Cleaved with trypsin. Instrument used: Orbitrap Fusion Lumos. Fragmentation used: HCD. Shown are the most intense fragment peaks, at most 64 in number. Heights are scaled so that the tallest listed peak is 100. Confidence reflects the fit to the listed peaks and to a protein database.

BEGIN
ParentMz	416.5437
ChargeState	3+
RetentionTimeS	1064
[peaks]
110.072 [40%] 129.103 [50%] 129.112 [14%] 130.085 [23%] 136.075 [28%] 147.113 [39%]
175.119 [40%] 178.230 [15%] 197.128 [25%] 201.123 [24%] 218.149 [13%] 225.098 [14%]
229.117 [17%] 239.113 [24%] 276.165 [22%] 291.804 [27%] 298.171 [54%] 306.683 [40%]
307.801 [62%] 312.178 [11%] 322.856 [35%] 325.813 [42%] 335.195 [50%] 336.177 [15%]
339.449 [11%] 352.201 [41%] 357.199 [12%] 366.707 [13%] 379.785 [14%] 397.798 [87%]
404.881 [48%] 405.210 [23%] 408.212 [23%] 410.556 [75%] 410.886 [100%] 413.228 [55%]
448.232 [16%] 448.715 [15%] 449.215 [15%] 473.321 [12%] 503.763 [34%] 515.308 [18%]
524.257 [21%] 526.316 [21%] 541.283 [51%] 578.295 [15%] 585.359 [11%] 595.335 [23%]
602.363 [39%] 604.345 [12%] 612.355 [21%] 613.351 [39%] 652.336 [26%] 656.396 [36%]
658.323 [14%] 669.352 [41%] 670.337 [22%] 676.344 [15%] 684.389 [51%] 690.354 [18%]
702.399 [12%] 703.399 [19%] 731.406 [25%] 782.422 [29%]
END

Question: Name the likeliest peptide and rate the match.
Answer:
#1 HTIPEEQTHR - 99%

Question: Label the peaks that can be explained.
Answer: y1 175.12 | y2 312.18 | y3 413.23 | y4 541.28 | y5 670.34 | y7^2 448.72 | b2 239.11 | b3 352.20 | b5 578.30 | y4-17 524.26 | immonium H 110.07 | y7^2 M+1 449.22

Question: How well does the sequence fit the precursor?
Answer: The theoretical m/z is 416.5424, which gives an error of +3.1 ppm.

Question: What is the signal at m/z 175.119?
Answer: It is y1 at m/z 175.119: the last residue (R), charge 1+.

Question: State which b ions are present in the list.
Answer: b2, b3 and b5.